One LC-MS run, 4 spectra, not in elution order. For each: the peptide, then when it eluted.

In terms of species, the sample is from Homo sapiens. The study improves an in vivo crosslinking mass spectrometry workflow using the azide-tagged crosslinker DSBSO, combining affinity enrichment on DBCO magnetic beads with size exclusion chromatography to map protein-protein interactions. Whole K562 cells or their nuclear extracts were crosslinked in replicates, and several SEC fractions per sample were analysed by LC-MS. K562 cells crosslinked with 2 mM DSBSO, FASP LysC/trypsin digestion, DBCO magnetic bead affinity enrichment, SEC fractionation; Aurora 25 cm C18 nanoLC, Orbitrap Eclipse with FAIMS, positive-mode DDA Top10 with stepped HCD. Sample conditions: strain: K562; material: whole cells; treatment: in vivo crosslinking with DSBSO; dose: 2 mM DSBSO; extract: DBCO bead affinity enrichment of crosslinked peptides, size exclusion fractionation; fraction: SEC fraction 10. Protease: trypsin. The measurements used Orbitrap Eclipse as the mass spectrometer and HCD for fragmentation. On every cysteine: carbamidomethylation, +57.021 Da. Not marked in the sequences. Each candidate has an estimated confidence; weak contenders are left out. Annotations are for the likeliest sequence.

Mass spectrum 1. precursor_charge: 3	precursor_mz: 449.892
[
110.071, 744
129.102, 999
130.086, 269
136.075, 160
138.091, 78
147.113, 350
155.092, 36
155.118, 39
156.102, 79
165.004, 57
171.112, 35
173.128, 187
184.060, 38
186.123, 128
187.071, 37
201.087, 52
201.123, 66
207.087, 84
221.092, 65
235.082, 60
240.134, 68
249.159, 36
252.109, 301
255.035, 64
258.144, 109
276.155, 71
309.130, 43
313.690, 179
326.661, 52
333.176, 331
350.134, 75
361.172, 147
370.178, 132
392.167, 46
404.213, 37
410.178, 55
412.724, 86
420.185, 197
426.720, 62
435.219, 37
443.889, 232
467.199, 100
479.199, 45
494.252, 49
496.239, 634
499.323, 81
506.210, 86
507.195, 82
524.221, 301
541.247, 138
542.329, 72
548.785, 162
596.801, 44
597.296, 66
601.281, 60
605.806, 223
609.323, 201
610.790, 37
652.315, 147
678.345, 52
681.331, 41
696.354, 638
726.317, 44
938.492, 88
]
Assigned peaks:
- 147.11: y1
- 276.16: y2
- 333.18: y3
- 496.24: y4
- 609.32: y5
- 696.35: y6
- 938.49: y9
- 548.79: y11(2+)
- 605.81: y12(2+)
- 252.11: b2
- 309.13: b3
- 410.18: b4
- 467.20: b5
- 524.22: b6
- 652.32: b7
- 326.66: b7(2+)
- 370.18: b8(2+)
- 426.72: b9(2+)
- 601.28: b12(2+)
- 129.10: y1-18
- 130.09: y1-17
- 258.14: y2-18
- 678.35: y6-18
- 404.21: y7-17(2+)
- 596.80: y12-18(2+)
- 597.30: y12-17(2+)
- 235.08: b2-17
- 392.17: b4-18
- 506.21: b6-18
- 507.20: b6-17
- 361.17: b8-18(2+)
- 443.89: p-18(3+)
- 173.13: SI-28 internal
- 186.12: GK internal
- 187.07: GE internal
- 201.12: SI internal
- 221.09: YG internal
- 350.13: YGE internal
- 110.07: immonium H
- 136.08: immonium Y
Candidate sequences:
1. HNGTGGKSIYGEK	0.99
Recorded at 14.3 min

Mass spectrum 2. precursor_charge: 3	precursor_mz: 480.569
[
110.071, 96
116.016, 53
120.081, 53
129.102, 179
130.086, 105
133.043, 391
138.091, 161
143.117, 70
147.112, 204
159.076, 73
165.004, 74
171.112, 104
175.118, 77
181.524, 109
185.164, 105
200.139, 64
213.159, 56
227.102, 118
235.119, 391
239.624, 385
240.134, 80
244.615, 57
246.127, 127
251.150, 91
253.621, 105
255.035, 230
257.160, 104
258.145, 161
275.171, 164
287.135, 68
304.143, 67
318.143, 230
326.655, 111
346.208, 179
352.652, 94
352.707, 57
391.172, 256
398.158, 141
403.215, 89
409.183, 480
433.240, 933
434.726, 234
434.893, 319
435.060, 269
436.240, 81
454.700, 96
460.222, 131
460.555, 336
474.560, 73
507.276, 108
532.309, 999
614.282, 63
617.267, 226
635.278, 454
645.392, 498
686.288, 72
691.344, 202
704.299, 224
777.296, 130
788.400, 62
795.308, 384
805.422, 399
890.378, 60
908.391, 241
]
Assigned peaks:
- 147.11: y1
- 275.17: y2
- 138.09: y2(2+)
- 346.21: y3
- 433.24: y4
- 532.31: y5
- 645.39: y6
- 805.42: y7
- 403.22: y7(2+)
- 235.12: b2
- 409.18: b4
- 253.62: b5(2+)
- 635.28: b6
- 318.14: b6(2+)
- 795.31: b7
- 398.16: b7(2+)
- 908.39: b8
- 454.70: b8(2+)
- 129.10: y1-18
- 130.09: y1-17
- 257.16: y2-18
- 258.15: y2-17
- 788.40: y7-17
- 304.14: b3-18
- 391.17: b4-18
- 244.62: b5-18(2+)
- 617.27: b6-18
- 777.30: b7-18
- 890.38: b8-18
- 159.08: SA internal
- 185.16: LV-28 internal
- 213.16: LV internal
- 227.10: PE internal
- 287.14: SAQ internal
- 460.22: CLVS internal
- 110.07: immonium H
- 133.04: immonium C(cam)
Candidate sequences:
1. HPSSPECLVSAQK	0.99
Recorded at 29.8 min

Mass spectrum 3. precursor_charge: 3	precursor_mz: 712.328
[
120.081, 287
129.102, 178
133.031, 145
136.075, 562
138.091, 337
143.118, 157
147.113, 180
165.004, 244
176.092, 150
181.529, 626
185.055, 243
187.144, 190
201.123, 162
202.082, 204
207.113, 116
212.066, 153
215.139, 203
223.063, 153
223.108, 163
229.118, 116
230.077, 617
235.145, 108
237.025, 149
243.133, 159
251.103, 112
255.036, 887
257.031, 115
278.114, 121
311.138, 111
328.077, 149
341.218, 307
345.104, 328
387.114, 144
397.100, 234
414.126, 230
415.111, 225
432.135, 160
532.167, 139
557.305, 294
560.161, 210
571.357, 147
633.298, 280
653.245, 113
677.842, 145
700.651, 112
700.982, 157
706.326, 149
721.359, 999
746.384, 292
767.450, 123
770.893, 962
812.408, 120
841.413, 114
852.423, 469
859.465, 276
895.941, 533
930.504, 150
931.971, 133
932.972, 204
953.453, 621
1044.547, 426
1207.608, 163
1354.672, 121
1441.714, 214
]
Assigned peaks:
- 147.11: y1
- 633.30: y5
- 746.38: y6
- 859.47: y7
- 930.50: y8
- 1044.55: y9
- 1207.61: y10
- 1354.67: y11
- 677.84: y11(2+)
- 1441.71: y12
- 721.36: y12(2+)
- 770.89: y13(2+)
- 852.42: y14(2+)
- 895.94: y15(2+)
- 953.45: y16(2+)
- 230.08: b2
- 345.10: b3
- 432.14: b4
- 129.10: y1-18
- 212.07: b2-18
- 328.08: b3-17
- 414.13: b4-18
- 415.11: b4-17
- 202.08: a2
- 706.33: p-18(3+)
- 223.11: SY-28 internal
- 251.10: SY internal
- 278.11: YN internal
- 311.14: FY internal
- 120.08: immonium F
- 136.08: immonium Y
Candidate sequences:
1. DNDSYVSFYNALLHEGYK	0.99
Recorded at 80.0 min

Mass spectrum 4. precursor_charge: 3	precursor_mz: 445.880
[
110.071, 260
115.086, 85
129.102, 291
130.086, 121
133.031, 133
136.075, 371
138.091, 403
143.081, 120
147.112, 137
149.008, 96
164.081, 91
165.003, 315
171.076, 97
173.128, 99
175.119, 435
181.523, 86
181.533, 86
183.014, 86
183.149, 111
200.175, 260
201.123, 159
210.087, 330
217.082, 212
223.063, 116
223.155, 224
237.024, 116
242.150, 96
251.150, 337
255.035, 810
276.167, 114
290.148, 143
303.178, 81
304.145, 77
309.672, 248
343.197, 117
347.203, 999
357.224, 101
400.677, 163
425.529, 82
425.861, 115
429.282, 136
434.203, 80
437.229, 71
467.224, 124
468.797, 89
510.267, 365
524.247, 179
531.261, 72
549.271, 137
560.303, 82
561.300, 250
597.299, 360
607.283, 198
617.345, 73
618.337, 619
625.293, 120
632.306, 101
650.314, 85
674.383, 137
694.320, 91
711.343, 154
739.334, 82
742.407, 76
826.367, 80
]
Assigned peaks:
- 175.12: y1
- 276.17: y2
- 347.20: y3
- 510.27: y4
- 597.30: y5
- 711.34: y6
- 251.15: b2
- 467.22: b4
- 524.25: b5
- 625.29: b6
- 739.33: b7
- 826.37: b8
- 290.15: y5-18(2+)
- 694.32: y6-17
- 607.28: b6-18
- 304.15: b6-18(2+)
- 223.16: a2
- 110.07: immonium H
- 136.08: immonium Y
Candidate sequences:
1. HLSEGTNSYATR	0.99
Recorded at 18.8 min